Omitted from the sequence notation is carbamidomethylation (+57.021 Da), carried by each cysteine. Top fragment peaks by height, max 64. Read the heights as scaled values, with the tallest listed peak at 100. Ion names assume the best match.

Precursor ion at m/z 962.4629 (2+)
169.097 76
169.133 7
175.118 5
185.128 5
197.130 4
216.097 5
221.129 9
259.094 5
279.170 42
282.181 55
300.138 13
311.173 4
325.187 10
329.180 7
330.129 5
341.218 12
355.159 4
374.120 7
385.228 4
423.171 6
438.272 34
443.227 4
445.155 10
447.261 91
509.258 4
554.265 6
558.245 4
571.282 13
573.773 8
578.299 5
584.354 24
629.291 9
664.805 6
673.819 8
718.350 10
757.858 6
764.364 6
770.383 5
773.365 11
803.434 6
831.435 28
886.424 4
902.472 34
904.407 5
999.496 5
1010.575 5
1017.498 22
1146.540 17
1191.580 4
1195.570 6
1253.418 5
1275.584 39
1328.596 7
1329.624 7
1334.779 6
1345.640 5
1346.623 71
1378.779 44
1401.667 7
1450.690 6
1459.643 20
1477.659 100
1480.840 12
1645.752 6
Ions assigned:
279.170 → y2
447.261 → y4
578.299 → y5
443.227 → b4
571.282 → b5
718.350 → b6
831.435 → b7
902.472 → b8
1017.498 → b9
509.258 → b9++
1146.540 → b10
573.773 → b10++
1275.584 → b11
1346.623 → b12
673.819 → b12++
1477.659 → b13
1645.752 → b15
355.159 → b3-NH3
999.496 → b9-H2O
629.291 → b11-H2O++
664.805 → b12-H2O++
1459.643 → b13-H2O
169.097 → int. PA
185.128 → int. LA
259.094 → int. EE
282.181 → int. PAL
300.138 → int. AMP
330.129 → int. EEA
374.120 → int. DEE
445.155 → int. ADEE
Call: KDQAQFLADEEAMPALF - 99%
Elemental formula: C86H130N20O28S
Theoretical neutral mass: 1922.9084 Da
Share of listed intensity explained: 71%
Protein: Scm polycomb group protein like 2 (Scml2, B1AVB3)
Specificity: one end was not made by the enzyme

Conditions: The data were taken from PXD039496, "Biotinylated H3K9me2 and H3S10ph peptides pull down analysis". Organism: Mus musculus. Conditions of this sample: strain: EGFP-SSC cell line; material: spermatogonial stem cell lysate; treatment: H3K9me2 peptide bait; time: 48 h differentiation co-culture; extract: biotin-streptavidin peptide pull-down, on-bead digest. The digest was prepared with trypsin. For these measurements the instrument was Orbitrap Fusion Lumos. The peak lists were processed by MaxQuant, which moves fragments of known charge to their 1+ m/z.